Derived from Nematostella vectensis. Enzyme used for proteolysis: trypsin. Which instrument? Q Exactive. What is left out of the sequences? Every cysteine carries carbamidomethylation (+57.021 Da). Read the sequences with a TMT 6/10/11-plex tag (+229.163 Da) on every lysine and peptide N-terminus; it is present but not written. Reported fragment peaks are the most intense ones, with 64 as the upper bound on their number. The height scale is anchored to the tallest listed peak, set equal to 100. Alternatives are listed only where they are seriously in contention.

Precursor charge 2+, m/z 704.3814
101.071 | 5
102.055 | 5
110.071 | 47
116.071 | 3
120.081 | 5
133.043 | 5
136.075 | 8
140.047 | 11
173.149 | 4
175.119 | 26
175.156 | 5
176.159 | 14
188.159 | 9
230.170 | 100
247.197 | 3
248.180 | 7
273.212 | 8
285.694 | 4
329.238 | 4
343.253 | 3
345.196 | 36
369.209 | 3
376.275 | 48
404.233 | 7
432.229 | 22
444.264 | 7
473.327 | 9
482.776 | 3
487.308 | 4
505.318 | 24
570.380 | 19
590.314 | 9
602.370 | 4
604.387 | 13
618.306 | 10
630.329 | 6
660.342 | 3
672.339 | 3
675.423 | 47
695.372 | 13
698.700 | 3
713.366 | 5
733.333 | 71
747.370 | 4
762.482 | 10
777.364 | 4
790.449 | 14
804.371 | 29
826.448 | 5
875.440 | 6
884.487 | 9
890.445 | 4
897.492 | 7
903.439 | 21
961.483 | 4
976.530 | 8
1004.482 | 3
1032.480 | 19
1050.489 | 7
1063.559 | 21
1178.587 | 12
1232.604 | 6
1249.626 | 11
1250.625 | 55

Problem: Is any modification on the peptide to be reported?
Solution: No.

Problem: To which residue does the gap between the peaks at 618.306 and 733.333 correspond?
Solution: Spacing 115.027 -> aspartate (D), residue mass 115.027.

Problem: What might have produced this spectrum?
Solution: DSWDAVEK
Estimated probability: 0.99

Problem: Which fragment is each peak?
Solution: 376.28 (y1), 505.32 (y2), 604.39 (y3), 675.42 (y4), 790.45 (y5), 976.53 (y6), 1063.56 (y7), 345.20 (b1), 432.23 (b2), 618.31 (b3), 733.33 (b4), 804.37 (b5), 903.44 (b6), 1032.48 (b7), 487.31 (y2-18), 404.23 (a2), 590.31 (a3), 875.44 (a6), 1004.48 (a7), 695.37 (precursor-18(2+)), 102.06 (imm E), 230.17 (whole tag)

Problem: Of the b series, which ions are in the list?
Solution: b1, b2, b3, b4, b5, b6 and b7.

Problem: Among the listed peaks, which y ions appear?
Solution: y1, y2, y3, y4, y5, y6 and y7.

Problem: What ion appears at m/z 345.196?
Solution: mz=345.196; ion=b1; description=the first residue (D), charge 1+